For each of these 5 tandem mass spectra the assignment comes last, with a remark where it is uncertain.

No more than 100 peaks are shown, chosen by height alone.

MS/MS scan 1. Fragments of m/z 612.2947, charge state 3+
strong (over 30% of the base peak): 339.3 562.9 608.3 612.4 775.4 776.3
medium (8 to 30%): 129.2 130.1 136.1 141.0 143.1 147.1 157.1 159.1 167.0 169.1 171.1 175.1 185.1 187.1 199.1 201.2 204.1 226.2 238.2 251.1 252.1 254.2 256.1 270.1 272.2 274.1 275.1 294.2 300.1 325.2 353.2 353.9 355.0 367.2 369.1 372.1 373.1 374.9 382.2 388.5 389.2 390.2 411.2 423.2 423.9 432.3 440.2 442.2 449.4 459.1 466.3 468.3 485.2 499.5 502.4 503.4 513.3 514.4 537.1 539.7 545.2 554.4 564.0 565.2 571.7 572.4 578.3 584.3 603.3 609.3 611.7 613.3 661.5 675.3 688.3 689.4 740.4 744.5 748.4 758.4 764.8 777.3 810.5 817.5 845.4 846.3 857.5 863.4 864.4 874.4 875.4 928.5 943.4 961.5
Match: RPADVS(ph)PASVSGELNAGK (prob. 0.99)
Peak annotations:
m/z 147.1: y1
m/z 187.1: y2-NH3
m/z 204.1: y2
m/z 226.2: a2
m/z 254.2: b2
m/z 275.1: y3
m/z 325.2: b3
m/z 389.2: y4
m/z 423.2: b4-NH3
m/z 432.3: b9-H3PO4(2+)
m/z 440.2: b4
m/z 608.3: b6-H3PO4
m/z 609.3: b6-H3PO4 M+1
m/z 688.3: y7 or b6-H2O
m/z 758.4: y8-NH3
m/z 775.4: y8
m/z 776.3: b8-H3PO4
m/z 777.3: b8-H3PO4 M+1
m/z 863.4: b9-H3PO4
m/z 864.4: b9-H3PO4 M+1
m/z 874.4: b8 or y9
m/z 961.5: y10 or b9

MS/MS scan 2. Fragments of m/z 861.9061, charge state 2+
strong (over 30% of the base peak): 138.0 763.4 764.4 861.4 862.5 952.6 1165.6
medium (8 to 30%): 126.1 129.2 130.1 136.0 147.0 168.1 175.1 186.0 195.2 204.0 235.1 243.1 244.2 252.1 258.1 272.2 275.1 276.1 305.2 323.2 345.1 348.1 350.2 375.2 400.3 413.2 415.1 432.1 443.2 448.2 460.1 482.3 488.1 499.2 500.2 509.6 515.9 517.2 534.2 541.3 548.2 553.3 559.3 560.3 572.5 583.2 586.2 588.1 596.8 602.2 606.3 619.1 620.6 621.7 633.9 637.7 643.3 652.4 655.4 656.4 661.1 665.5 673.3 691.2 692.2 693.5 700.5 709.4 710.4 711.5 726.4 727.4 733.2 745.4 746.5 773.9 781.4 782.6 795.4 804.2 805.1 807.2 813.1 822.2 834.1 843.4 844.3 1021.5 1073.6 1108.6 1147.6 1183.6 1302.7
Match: ANHHGSS(ph)PEQVVRPK (prob. 0.90); or ANHHGS(ph)SPEQVVRPK (prob. 0.10)
Localization is not certain.
Peak annotations under the best match:
m/z 129.2: y1-H2O
m/z 147.0: y1
m/z 168.1: b2-H2O
m/z 186.0: b2
m/z 244.2: y2
m/z 305.2: b3-H2O
m/z 323.2: b3
m/z 400.3: y3
m/z 432.1: a4
m/z 443.2: b4-NH3
m/z 460.1: b4
m/z 482.3: y4-NH3
m/z 499.2: y4
m/z 517.2: b5
m/z 560.3: y9(2+)
m/z 586.2: b6-H2O
m/z 673.3: b7-H3PO4
m/z 726.4: y6
m/z 813.1: precursor-H3PO4(2+)
m/z 952.6: y8
m/z 1021.5: y9-H3PO4
m/z 1108.6: y10-H3PO4
m/z 1165.6: y11-H3PO4
m/z 1302.7: y12-H3PO4

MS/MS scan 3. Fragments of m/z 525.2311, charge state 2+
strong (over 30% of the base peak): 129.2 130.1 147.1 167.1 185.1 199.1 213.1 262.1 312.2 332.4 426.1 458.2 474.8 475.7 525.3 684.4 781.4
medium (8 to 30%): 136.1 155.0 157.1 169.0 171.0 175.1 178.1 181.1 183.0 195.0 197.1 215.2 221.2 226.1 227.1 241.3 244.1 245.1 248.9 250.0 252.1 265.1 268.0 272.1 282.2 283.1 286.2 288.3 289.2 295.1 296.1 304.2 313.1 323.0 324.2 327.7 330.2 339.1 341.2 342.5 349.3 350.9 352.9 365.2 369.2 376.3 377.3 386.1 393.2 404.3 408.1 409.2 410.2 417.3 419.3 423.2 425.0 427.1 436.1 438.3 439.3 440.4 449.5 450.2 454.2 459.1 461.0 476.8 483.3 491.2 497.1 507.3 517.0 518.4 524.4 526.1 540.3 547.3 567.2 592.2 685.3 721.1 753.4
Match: TPS(ph)PEPVDK (prob. 0.99)
Peak annotations:
m/z 129.2: y1-H2O
m/z 147.1: y1
m/z 171.0: a2
m/z 181.1: b2-H2O
m/z 199.1: b2
m/z 244.1: y2-H2O
m/z 262.1: y2
m/z 268.0: b3-H3PO4
m/z 365.2: b4-H3PO4
m/z 458.2: y4
m/z 459.1: y4 M+1
m/z 474.8: y8(2+)
m/z 592.2: b5
m/z 684.4: y6
m/z 685.3: y6 M+1
m/z 753.4: y7-H3PO4

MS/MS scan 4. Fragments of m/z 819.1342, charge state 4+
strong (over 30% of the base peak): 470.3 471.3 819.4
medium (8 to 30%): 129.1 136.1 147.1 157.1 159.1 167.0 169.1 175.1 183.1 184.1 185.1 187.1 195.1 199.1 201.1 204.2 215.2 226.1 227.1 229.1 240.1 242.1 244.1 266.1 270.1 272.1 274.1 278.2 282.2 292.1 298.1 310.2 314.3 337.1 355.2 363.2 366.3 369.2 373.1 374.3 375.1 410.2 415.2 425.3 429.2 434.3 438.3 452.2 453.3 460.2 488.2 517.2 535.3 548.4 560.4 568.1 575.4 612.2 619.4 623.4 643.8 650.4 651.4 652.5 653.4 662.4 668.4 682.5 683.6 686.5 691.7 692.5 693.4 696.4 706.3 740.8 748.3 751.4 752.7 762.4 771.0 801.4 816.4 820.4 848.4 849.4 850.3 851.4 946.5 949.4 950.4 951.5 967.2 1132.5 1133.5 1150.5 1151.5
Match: SPGAFDMSGVGGSLAESVGSPPPAATPTPT(ph)PPTR (prob. 0.65); or SPGAFDMSGVGGSLAESVGSPPPAATPT(ph)PTPPTR (prob. 0.30)
Localization is not certain.
Peak annotations under the best match:
m/z 175.1: y1
m/z 185.1: b2
m/z 242.1: b3
m/z 373.1: y3
m/z 460.2: b5
m/z 470.3: y4
m/z 471.3: y4 M+1
m/z 650.4: y6-H3PO4
m/z 706.3: b7
m/z 748.3: y6
m/z 751.4: y7-H3PO4
m/z 848.4: y8-H3PO4
m/z 946.5: y8
m/z 949.4: b10
m/z 950.4: b10 M+1
m/z 1132.5: b13-H2O
m/z 1133.5: b13-H2O M+1
m/z 1150.5: b13
m/z 1151.5: b13 M+1

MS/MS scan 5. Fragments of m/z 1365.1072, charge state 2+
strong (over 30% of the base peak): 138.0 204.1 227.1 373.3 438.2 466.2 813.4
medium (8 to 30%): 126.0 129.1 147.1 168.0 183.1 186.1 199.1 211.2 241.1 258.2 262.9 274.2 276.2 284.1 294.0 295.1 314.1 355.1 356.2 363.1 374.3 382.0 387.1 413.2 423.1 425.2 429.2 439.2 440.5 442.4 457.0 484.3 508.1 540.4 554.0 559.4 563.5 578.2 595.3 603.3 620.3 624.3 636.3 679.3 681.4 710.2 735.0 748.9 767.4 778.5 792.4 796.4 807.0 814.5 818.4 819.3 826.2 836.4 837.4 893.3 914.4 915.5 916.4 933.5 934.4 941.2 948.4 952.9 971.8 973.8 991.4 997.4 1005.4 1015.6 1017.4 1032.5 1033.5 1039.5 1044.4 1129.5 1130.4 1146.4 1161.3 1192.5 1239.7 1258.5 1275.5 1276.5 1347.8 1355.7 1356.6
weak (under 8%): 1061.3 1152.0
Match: ITNHEDGS(ph)PVNEPNETTPLTEPEK selected as M+1 (prob. 0.99)
Peak annotations:
m/z 129.1: y1-H2O
m/z 147.1: y1
m/z 258.2: y2-H2O
m/z 276.2: y2
m/z 373.3: y3
m/z 374.3: y3 M+1
m/z 438.2: a4
m/z 466.2: b4
m/z 578.2: b5-NH3
m/z 595.3: b5
m/z 603.3: y5
m/z 710.2: b6
m/z 767.4: b7
m/z 796.4: y7-NH3
m/z 813.4: y7
m/z 814.5: y7 M+1
m/z 836.4: b8-H3PO4
m/z 914.4: y8
m/z 933.5: b9-H3PO4
m/z 934.4: b8
m/z 1015.6: y9
m/z 1032.5: b10-H3PO4
m/z 1130.4: b10
m/z 1146.4: b11-H3PO4
m/z 1152.0: y21-H3PO4(2+)
m/z 1258.5: y11
m/z 1275.5: b12-H3PO4
m/z 1276.5: b12-H3PO4 M+1

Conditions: Sample organism: Mus musculus. The instrument in this experiment was Orbitrap Fusion Lumos. Low-resolution MS/MS; allow 0.5 m/z on fragment masses.